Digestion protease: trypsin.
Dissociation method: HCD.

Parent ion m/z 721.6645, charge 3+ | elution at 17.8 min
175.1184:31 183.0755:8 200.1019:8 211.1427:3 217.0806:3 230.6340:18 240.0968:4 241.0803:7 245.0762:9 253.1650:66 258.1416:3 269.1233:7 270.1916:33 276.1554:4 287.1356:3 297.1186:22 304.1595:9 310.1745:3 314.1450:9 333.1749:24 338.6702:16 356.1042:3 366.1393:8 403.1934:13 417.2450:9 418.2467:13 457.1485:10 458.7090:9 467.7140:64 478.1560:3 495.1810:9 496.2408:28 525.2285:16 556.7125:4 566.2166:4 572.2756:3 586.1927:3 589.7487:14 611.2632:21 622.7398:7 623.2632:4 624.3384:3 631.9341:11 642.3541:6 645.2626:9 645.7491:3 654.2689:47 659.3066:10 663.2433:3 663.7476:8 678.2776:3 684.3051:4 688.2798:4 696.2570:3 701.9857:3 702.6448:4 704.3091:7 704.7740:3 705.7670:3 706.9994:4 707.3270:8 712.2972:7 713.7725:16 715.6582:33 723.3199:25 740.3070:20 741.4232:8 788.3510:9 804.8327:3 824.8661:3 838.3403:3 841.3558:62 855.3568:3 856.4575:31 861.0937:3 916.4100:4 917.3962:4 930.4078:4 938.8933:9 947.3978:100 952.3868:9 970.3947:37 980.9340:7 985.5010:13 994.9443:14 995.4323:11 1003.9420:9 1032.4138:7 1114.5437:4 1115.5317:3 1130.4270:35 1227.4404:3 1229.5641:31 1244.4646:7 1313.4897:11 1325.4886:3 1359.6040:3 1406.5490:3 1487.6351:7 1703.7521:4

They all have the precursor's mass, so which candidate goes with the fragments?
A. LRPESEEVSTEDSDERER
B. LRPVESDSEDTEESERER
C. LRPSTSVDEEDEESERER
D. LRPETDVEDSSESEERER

(C)
Looking at matched b and y ions, we get 8 for A, 13 for B, 22 for C and 12 for D.

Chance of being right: 0.99
Marked peaks: y1 at 175.12 | internal ES at 217.08 | y3 2+ at 230.63 | internal DE at 245.08 | b2-NH3 at 253.17 | b2 at 270.19 | y2-NH3 at 287.14 | y2 at 304.16 | y5 2+ at 338.67 | y6 2+ at 403.19 | y7-H2O 2+ at 458.71 | y7 2+ at 467.71 | y8 2+ at 525.23 | y4-NH3 at 572.28 | y9 2+ at 589.75 | b6-H2O at 624.34 | y16 3+ at 631.93 | b6 at 642.35 | y10-H2O 2+ at 645.26 | y10-NH3 2+ at 645.75 | y10 2+ at 654.27 | y5-NH3 at 659.31 | p-H2O 3+ at 715.66 | b7 at 741.42 | y6-NH3 at 788.35 | y13 2+ at 804.83 | y14 2+ at 855.36 | b8 at 856.46 | y7-H2O at 916.41 | y7-NH3 at 917.40 | b16 2+ at 930.41 | y16-NH3 2+ at 938.89 | y16 2+ at 947.40 | b9 at 985.50 | b17 2+ at 994.94 | y8-NH3 at 1032.41 | b10 at 1114.54 | b11 at 1229.56 | b13 at 1487.64